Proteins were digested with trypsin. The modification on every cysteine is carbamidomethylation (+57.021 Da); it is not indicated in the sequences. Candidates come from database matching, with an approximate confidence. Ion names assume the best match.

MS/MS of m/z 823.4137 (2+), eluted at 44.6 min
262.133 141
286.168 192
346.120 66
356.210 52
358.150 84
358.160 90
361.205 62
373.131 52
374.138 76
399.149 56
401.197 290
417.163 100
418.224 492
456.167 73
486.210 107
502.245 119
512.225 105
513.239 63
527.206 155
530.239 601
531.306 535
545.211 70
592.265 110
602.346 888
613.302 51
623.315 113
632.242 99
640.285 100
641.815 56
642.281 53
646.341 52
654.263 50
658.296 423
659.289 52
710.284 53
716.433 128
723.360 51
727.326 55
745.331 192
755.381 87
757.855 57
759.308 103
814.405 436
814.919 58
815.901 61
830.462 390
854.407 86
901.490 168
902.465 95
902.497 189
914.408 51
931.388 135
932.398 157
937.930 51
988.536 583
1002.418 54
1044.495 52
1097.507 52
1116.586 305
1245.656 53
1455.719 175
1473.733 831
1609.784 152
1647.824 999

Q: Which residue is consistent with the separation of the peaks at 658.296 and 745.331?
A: Difference 87.035, in line with serine (S) (residue mass 87.032).

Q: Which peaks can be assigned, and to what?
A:
* 262.13 = y2
* 286.17 = b3
* 358.16 = int(IDE)
* 361.21 = y3
* 373.13 = int(DEQ)
* 401.20 = b4
* 418.22 = y4
* 502.25 = a5
* 512.23 = b5-H2O
* 530.24 = b5
* 531.31 = y5
* 602.35 = y6
* 623.32 = y12²⁺
* 640.29 = b6-H2O
* 658.30 = b6
* 727.33 = b7-H2O
* 745.33 = b7
* 814.41 = p-H2O²⁺
* 814.92 = p-NH3²⁺
* 830.46 = y8
* 901.49 = y9
* 902.50 = y9 iso1
* 931.39 = b9
* 932.40 = b9 iso1
* 988.54 = y10
* 1044.50 = b10
* 1097.51 = b11-H2O
* 1116.59 = y11
* 1245.66 = y12
* 1455.72 = y14-H2O
* 1473.73 = y14

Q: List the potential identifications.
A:
- TAIDEQSADIALGVDK, 99%

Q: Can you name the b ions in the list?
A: b3, b4, b5, b6, b7, b9 and b10.

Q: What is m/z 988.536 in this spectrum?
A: Assignment for m/z 988.536: y10, i.e. the last 10 residues (SADIALGVDK), charge 1+.

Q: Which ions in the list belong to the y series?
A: y2, y3, y4, y5, y6, y8, y9, y10, y11, y12 and y14.

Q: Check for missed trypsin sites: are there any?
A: It has none.